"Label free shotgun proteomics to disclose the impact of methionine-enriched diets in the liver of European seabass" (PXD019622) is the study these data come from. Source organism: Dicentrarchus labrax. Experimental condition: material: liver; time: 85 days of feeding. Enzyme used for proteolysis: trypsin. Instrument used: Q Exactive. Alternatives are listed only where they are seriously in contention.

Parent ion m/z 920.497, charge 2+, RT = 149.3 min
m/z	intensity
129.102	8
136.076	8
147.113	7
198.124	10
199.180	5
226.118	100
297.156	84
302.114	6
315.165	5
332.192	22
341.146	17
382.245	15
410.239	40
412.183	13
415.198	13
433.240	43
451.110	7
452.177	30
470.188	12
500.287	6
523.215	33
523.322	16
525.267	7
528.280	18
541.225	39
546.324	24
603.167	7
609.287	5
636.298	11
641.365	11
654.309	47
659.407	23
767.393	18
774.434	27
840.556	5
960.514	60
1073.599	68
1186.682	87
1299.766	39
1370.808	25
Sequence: EDPQAIIIWDILTGQK
ID confidence: secure
Mods: none | Chemical formula: C84H134N20O26 | Share of listed intensity explained: 92% | Backbone bonds with an ion: 11 of 15 | Source protein: Eukaryotic translation initiation factor 3 subunit B (EIF3B, A0A8C4FBR0) | Species: Dicentrarchus labrax | Residues the ladder does not order: E1-Q4, G14-Q15
Ions assigned: 129.102 (y1-H2O), 147.113 (y1), 198.124 (PQ-CO internal), 226.118 (PQ internal), 297.156 (PQA internal), 302.114 (WD internal), 315.165 (y3-NH3), 332.192 (y3), 341.146 (DPQ internal), 410.239 (PQAI internal), 412.183 (DPQA internal), 415.198 (IWD internal), 433.240 (y4), 452.177 (b4-H2O), 470.188 (b4), 523.215 (b5-H2O), 523.322 (PQAII internal), 528.280 (IIWD internal), 541.225 (b5), 546.324 (y5), 636.298 (b6-H2O), 654.309 (b6), 659.407 (y6), 767.393 (b7), 774.434 (y7), 960.514 (y8), 1073.599 (y9), 1186.682 (y10), 1299.766 (y11), 1370.808 (y12)